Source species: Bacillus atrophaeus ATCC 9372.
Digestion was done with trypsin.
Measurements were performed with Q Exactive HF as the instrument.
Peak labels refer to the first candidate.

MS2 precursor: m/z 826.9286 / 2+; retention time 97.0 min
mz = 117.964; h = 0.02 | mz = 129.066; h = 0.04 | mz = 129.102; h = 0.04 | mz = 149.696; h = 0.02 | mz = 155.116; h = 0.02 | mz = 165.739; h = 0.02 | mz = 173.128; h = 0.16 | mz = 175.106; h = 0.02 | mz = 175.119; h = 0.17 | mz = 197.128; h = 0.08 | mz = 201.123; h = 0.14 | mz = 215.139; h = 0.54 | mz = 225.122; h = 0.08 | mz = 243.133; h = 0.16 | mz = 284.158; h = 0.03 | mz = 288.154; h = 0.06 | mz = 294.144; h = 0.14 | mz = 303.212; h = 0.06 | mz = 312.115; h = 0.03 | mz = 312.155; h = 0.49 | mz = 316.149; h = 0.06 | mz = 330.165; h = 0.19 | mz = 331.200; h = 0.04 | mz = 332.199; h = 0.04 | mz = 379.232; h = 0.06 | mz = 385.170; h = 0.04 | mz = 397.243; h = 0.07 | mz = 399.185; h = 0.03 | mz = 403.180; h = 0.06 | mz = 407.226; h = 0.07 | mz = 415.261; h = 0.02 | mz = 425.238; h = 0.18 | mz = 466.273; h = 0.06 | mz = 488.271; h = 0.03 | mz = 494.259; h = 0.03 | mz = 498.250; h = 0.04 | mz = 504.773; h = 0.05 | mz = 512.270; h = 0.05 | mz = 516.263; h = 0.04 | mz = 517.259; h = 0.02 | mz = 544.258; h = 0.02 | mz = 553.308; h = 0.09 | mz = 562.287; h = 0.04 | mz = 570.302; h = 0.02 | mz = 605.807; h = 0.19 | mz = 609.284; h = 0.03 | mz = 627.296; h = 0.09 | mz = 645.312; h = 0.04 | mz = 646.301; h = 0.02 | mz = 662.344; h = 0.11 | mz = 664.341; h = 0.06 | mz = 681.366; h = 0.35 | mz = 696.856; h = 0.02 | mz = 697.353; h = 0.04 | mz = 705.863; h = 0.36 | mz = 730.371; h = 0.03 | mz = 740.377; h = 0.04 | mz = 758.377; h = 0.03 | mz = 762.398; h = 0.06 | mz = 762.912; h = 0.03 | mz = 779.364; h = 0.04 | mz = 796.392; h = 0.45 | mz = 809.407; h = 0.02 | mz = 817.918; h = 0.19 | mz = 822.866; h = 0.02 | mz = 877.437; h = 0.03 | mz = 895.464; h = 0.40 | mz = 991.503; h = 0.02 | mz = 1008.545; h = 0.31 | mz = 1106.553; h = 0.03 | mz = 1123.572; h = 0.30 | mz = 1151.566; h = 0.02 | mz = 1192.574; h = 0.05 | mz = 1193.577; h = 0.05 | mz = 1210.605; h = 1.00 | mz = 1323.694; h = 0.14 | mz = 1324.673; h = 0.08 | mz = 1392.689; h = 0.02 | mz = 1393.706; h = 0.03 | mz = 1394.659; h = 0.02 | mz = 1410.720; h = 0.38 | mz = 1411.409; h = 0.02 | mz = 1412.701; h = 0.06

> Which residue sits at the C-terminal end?
Arginine, written R.

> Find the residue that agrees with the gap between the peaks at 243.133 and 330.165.
The interval measures 87.032 and matches serine (S), residue mass 87.032.

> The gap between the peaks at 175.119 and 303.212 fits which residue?
The match is lysine (K): gap 128.093, residue mass 128.095.

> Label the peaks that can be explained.
ion	m/z
y1 +R	175.119
y2 +K	303.212
y3 +Y	466.273
y4 +S	553.308
y5 +Q	681.366
y6 +D	796.392
y7 +V	895.464
y8 +L	1008.545
y8 2+	504.773
y9 +D	1123.572
y9 2+	562.287
y10 +S	1210.605
y10 2+	605.807
y11 +I	1323.694
y11 2+	662.344
y12 +S	1410.720
y12 2+	705.863
y13 2+ +I	762.398
b2 +EI	243.133
b3 +S	330.165
b6 +ISD	645.312
y5-NH3	664.341
y6-NH3	779.364
y7-H2O	877.437
y8-NH3	991.503
y9-NH3	1106.553
y10-H2O	1192.574
y10-NH3	1193.577
y12-H2O	1392.689
y12-NH3	1393.706
y12-H2O 2+	696.856
y12-NH3 2+	697.353
b2-H2O	225.122
b3-H2O	312.155
b4-H2O	425.238
b5-H2O	512.270
b6-H2O	627.296
b7-H2O	740.377
a2	215.139
prec-H2O 2+	817.918
int. IS-CO	173.128
int. IS	201.123
int. SIS	288.154
int. ISD	316.149
int. SISD	403.180

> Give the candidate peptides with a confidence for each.
EISISDLVDQSYKR, probability 0.99